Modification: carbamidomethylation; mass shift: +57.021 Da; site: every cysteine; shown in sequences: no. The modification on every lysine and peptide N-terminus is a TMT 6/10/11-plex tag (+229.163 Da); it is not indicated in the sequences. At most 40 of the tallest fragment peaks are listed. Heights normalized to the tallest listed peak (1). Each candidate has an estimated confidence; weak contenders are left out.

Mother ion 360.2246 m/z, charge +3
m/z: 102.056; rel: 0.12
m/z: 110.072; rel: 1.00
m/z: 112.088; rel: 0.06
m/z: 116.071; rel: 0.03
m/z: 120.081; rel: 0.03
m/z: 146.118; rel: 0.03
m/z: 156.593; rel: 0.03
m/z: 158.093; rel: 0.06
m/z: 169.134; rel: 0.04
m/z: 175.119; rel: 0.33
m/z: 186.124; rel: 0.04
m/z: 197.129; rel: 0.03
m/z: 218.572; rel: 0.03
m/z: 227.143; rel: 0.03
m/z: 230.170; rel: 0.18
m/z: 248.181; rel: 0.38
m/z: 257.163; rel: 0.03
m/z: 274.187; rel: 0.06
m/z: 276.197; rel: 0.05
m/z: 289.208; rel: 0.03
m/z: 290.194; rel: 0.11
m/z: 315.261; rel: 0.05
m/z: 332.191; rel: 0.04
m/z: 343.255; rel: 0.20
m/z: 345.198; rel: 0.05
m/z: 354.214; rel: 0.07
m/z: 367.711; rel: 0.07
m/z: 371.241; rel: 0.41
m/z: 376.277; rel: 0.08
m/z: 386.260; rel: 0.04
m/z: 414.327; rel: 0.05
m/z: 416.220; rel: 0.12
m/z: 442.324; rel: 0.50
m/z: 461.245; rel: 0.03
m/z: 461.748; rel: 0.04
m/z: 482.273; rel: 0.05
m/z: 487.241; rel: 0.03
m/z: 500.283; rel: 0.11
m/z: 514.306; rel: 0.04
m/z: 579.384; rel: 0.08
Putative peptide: LVHEPVR, confident
PTMs: only the fixed ones
Calculated mass: 1077.6498 Da
Intensity explained: 74%
Bonds covered: 6 of 6
Observed mass: 1077.652 Da
Order taken from the database: none
Fragment matches: 175.119 [y1], 274.187 [y2], 371.241 [y3], 186.124 [y3^2], 500.283 [y4], 343.255 [b1], 442.324 [b2], 579.384 [b3], 290.194 [b3^2], 158.093 [y1-NH3], 257.163 [y2-NH3], 482.273 [y4-H2O], 315.261 [a1], 414.327 [a2], 169.134 [internal-PV-CO], 197.129 [internal-PV], 102.056 [imm. E], 110.072 [imm. H], 112.088 [imm. R-NH3], 230.170 [tag ion]

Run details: The sample material stems from Rattus norvegicus. The sample: material: adenohypophysis; multiplexed conditions: negative control and GnRH (gonadorelin) treated. The sample was digested using trypsin. Which instrument and fragmentation? Q Exactive HF and HCD.